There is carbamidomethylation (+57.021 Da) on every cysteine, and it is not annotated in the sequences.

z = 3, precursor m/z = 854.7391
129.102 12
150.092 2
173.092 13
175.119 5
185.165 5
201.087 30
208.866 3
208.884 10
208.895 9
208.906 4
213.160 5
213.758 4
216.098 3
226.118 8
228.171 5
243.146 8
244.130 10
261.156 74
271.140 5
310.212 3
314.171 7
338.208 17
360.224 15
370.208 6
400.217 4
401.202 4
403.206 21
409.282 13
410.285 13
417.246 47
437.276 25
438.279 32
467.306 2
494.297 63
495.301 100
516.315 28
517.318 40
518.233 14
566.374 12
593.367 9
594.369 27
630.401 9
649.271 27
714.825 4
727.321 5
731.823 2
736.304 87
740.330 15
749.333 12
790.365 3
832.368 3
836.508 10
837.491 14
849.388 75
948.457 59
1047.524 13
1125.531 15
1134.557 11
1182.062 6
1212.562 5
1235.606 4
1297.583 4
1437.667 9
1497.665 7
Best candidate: AELSQMQTHVSDTSVVLSMDNNR, probability 99%
PTMs: none
Elemental formula: C103H172N32O40S2
Calculated mass: 2561.1850 Da
Mass error: +4.1 ppm
Backbone bonds with an ion: 15 of 22
Neutral mass: 2561.195 Da
Interpreted peaks: {"173.09": "a2+", "175.12": "y1+", "201.09": "b2+", "314.17": "b3+", "401.20": "b4+", "403.21": "y3+", "518.23": "y4+", "649.27": "y5+", "714.83": "b13++", "736.30": "y6+", "749.33": "b14-H2O++", "832.37": "y7-NH3+", "849.39": "y7+", "948.46": "y8+", "1047.52": "y9+", "1125.53": "b10+", "1134.56": "y10+", "1212.56": "b11+", "1235.61": "y11+", "1437.67": "y13+", "1497.67": "b14-H2O+"}

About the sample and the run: Species: Homo sapiens. The sample: material: stimulated saliva; extract: LysC and trypsin digest; method: nano-LC C18 reversed phase, Q Exactive HF, top12 DDA HCD. Note that fragmentation was by HCD.